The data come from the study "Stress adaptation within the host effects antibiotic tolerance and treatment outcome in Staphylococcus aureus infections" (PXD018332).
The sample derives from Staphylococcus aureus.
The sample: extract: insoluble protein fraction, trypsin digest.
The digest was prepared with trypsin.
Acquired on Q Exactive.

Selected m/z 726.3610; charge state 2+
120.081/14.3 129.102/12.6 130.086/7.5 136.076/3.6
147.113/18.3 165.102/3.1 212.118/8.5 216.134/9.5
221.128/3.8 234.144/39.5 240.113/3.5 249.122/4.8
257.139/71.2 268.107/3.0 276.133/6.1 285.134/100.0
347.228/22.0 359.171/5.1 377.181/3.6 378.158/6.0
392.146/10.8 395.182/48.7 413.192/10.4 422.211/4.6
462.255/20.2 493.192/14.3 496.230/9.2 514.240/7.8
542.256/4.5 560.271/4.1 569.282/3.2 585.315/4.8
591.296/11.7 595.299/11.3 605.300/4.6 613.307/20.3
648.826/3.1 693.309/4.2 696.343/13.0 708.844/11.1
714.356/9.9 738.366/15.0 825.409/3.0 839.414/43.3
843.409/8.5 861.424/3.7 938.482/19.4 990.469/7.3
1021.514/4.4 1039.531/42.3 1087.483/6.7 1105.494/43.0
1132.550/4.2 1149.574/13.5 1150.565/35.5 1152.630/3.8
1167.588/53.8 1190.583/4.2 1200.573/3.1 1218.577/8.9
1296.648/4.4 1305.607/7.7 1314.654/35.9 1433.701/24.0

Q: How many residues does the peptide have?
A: Its length is 12 residues.

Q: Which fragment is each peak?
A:
147.113  y1+
234.144  y2+
347.228  y3+
462.255  y4+
591.296  y5+
738.366  y6+
839.414  y7+
938.482  y8+
1039.531  y9+
1167.588  y10+
1314.654  y11+
285.134  b2+
413.192  b3+
514.240  b4+
613.307  b5+
714.356  b6+
861.424  b7+
990.469  b8+
1105.494  b9+
1218.577  b10+
1305.607  b11+
129.102  y1-H2O+
130.086  y1-NH3+
216.134  y2-H2O+
1021.514  y9-H2O+
1149.574  y10-H2O+
1150.565  y10-NH3+
1296.648  y11-H2O+
648.826  y11-H2O++
395.182  b3-H2O+
496.230  b4-H2O+
595.299  b5-H2O+
696.343  b6-H2O+
843.409  b7-H2O+
422.211  b7-H2O++
1087.483  b9-H2O+
1200.573  b10-H2O+
257.139  a2+
585.315  a5+
1190.583  a10+
221.128  internal-TF-CO
249.122  internal-TF
276.133  internal-FQ
359.171  internal-FQT-H2O
377.181  internal-FQT
392.146  internal-FED
493.192  internal-TFED
120.081  imm(F)

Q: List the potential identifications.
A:
#1 HFQTVTFEDLSK (very high)

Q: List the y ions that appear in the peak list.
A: y1, y2, y3, y4, y5, y6, y7, y8, y9, y10 and y11.

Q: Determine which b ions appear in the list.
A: b2, b3, b4, b5, b6, b7, b8, b9, b10 and b11.